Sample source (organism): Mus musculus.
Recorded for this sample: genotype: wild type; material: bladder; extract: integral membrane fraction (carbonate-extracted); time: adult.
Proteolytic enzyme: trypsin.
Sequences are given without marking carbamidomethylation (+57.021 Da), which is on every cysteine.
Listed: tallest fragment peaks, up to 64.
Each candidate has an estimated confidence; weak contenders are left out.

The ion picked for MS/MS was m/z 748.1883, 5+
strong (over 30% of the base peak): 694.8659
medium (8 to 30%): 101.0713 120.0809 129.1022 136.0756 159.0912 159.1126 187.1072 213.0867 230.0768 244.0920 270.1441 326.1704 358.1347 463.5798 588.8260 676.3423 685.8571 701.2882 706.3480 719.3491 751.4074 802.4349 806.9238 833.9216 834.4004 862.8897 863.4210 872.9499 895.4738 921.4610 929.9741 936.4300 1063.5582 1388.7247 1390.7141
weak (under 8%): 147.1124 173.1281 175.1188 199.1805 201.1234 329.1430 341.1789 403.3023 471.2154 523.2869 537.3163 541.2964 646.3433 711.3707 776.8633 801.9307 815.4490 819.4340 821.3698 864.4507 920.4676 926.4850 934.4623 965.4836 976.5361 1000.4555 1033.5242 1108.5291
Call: VSTASLTSVDPSGHVIDLVNDQLPDISISEEDKKK
Estimated confidence: 90%
Not ruled out: none close
Molecular formula: C160H266N42O60
Precursor mass error: -0.1 ppm
Intensity explained: 59%
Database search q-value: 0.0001
Source protein: Inositol 1,4,5-triphosphate receptor associated 1 (Irag1, Q9WUX5)
Protein positions: 112-146
Neutral mass: 3735.905 Da
Residues the ladder does not order: V1-S2, T3-D17, L18-V19, D21-Q22, I28-D32
Fragment ions: 694.87 -> y(12)(2+) | 1388.72 -> y(12) | 751.41 -> y(13)(2+) | 929.97 -> y(16)(2+) | 358.13 -> NDQ internal | 213.09 -> DP internal | 1063.56 -> y(9) | 129.10 -> y(1)-18 | 270.14 -> b(3)-18 | 463.58 -> y(12)(3+) | 833.92 -> b(17)(2+) | 230.08 -> ND internal | 872.95 -> y(15)(2+) | 187.11 -> b(2) | 806.92 -> y(14)-17(2+) | 685.86 -> y(12)-18(2+) | 244.09 -> DQ internal | 159.11 -> a(2) | 326.17 -> LPD internal | 588.83 -> y(10)(2+) | 101.07 -> imm(Q) | 921.46 -> y(16)-17(2+) | 147.11 -> y(1) | 403.30 -> y(3) | 201.12 -> SL internal | 646.34 -> y(11)(2+) | 976.54 -> y(8) | 173.13 -> SL-28 internal | 541.30 -> b(6)-18 | 329.14 -> VND internal | 471.22 -> NDQL internal | 341.18 -> b(4)-18